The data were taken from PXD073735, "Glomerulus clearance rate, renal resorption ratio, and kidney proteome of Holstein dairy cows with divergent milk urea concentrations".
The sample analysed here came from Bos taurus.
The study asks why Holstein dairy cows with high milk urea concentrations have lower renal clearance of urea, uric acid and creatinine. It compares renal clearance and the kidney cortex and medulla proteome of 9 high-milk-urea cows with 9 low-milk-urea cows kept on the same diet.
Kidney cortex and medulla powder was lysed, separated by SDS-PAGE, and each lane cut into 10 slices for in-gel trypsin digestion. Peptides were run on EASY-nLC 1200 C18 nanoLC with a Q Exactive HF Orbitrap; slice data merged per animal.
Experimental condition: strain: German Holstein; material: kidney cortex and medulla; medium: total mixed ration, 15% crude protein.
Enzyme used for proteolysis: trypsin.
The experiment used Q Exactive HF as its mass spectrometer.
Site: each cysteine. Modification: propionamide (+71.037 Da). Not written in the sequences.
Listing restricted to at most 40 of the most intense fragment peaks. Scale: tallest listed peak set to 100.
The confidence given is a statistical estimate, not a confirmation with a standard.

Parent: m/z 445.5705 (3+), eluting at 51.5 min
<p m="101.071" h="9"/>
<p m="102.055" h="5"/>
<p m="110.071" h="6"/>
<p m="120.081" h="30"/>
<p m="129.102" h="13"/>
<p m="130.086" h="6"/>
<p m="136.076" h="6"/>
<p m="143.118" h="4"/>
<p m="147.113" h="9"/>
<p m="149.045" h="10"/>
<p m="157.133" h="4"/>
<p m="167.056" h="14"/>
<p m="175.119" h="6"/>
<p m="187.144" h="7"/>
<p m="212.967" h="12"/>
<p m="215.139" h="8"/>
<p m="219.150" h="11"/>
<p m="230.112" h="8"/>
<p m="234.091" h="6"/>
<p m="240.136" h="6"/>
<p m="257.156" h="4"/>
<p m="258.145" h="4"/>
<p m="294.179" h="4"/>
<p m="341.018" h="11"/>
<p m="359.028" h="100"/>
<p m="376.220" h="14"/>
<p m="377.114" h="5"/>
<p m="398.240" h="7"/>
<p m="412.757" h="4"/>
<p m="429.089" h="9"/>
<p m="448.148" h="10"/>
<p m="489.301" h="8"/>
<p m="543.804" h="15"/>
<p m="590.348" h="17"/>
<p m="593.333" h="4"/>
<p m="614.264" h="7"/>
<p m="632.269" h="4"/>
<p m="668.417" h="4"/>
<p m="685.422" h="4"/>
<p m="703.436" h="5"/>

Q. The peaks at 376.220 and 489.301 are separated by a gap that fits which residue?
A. Difference 113.081, in line with leucine or isoleucine (L/I) (residue mass 113.084).

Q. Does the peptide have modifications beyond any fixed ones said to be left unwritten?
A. Nope.

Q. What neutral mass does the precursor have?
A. (m/z − 1.00728) × 3 = 1333.690 Da.

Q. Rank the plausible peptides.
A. SCDALALTLTQK 99%

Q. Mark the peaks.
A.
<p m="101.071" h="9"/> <imm. Q>
<p m="102.055" h="5"/> <unassigned>
<p m="110.071" h="6"/> <unassigned>
<p m="120.081" h="30"/> <unassigned>
<p m="129.102" h="13"/> <y(1)-H2O+>
<p m="130.086" h="6"/> <y(1)-NH3+>
<p m="136.076" h="6"/> <unassigned>
<p m="143.118" h="4"/> <unassigned>
<p m="147.113" h="9"/> <y(1)+>
<p m="149.045" h="10"/> <unassigned>
<p m="157.133" h="4"/> <unassigned>
<p m="167.056" h="14"/> <unassigned>
<p m="175.119" h="6"/> <unassigned>
<p m="187.144" h="7"/> <unassigned>
<p m="212.967" h="12"/> <unassigned>
<p m="215.139" h="8"/> <unassigned>
<p m="219.150" h="11"/> <unassigned>
<p m="230.112" h="8"/> <unassigned>
<p m="234.091" h="6"/> <a(2)+>
<p m="240.136" h="6"/> <unassigned>
<p m="257.156" h="4"/> <unassigned>
<p m="258.145" h="4"/> <y(2)-NH3+>
<p m="294.179" h="4"/> <unassigned>
<p m="341.018" h="11"/> <unassigned>
<p m="359.028" h="100"/> <unassigned>
<p m="376.220" h="14"/> <y(3)+>
<p m="377.114" h="5"/> <b(3)+>
<p m="398.240" h="7"/> <unassigned>
<p m="412.757" h="4"/> <unassigned>
<p m="429.089" h="9"/> <unassigned>
<p m="448.148" h="10"/> <b(4)+>
<p m="489.301" h="8"/> <y(4)+>
<p m="543.804" h="15"/> <unassigned>
<p m="590.348" h="17"/> <y(5)+>
<p m="593.333" h="4"/> <unassigned>
<p m="614.264" h="7"/> <b(6)-H2O+>
<p m="632.269" h="4"/> <b(6)+>
<p m="668.417" h="4"/> <unassigned>
<p m="685.422" h="4"/> <y(6)-H2O+>
<p m="703.436" h="5"/> <y(6)+>

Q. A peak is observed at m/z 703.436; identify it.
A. The peak at m/z 703.436 is y(6)+: the last 6 residues (LTLTQK), charge 1+.

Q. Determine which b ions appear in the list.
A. b3, b4 and b6.